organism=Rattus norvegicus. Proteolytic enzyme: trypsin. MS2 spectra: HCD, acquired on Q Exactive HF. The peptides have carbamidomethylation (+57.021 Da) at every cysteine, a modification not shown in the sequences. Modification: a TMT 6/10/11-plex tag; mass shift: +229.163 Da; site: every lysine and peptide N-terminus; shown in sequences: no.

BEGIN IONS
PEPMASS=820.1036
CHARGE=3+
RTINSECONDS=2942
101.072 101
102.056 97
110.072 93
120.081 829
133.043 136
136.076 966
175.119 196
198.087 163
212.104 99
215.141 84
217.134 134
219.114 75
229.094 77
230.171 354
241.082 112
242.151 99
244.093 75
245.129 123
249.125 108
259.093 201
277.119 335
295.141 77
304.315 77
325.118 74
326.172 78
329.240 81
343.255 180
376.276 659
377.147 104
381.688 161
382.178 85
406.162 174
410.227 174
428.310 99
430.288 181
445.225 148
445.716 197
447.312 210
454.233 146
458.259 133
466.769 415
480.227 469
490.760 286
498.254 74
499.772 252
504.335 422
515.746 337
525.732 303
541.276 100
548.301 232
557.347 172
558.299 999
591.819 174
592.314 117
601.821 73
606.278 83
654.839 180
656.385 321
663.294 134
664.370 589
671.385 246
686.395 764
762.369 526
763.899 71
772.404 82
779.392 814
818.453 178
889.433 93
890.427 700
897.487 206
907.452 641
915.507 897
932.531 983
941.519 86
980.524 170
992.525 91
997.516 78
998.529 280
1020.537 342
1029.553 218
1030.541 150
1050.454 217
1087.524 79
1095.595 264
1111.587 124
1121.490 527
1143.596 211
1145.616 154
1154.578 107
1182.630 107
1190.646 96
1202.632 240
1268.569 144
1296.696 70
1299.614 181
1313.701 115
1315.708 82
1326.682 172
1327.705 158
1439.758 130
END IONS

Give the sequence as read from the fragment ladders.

Precursor m/z = 820.1036, charge = 3+, neutral mass = 2457.289 Da.

The y ladder begins at 19.018 (water plus a proton) and is read from the C-terminus:
y1 175.119: +156.101 = R
y? 558.299: +383.180 = residues left unassigned
y? 671.385: +113.086 = L/I
y? 818.453: +147.068 = F
y? 915.507: +97.054 = P
y? 1029.553: +114.046 = N
y? 1143.596: +114.043 = N
y? 1313.701: +170.105 = a gap consistent with A + V, or G + L/I
Subtracting the last y ion from MH+: 1144.60 = residues left unassigned

b series, N-terminal residue first, counted from a proton (1.007):
b1 329.240: +328.233 = V with the terminal +229.16
b2 428.310: +99.070 = V
b3 557.347: +129.037 = E
b4 686.395: +129.048 = E
b6 897.487: +211.092 = a gap consistent with N + P
b7 998.529: +101.042 = T
b8 1145.616: +147.087 = F
b9 1202.632: +57.016 = G
b10 1315.708: +113.076 = L/I

These steps get as far as VVEE<gap 211.092>TFGLNNPFL<gap 383.180>R, leaving the gaps open. Mass does not tell L from I, so L stands for either.

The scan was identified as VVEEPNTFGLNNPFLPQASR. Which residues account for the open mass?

211.092 Da is PN, whose residues add up to 211.096.
383.180 Da is PQAS, whose residues add up to 383.180.
Total: 2457.286 Da calculated, 2457.289 Da from the precursor.

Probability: 0.99
Peak annotations:
y1 175.12
y5 558.30
y6 671.39
y7 818.45
y8 915.51
y8²⁺ 458.26
y9 1029.55
y10 1143.60
y12 1313.70
b1 329.24
b2 428.31
b3 557.35
b4 686.40
b6 897.49
b7 998.53
b8 1145.62
b9 1202.63
b10 1315.71
y2-NH3 245.13
y5-NH3 541.28
y14-H2O²⁺ 772.40
b7-H2O 980.52
immonium Q 101.07
immonium E 102.06
immonium F 120.08
intact tag 230.17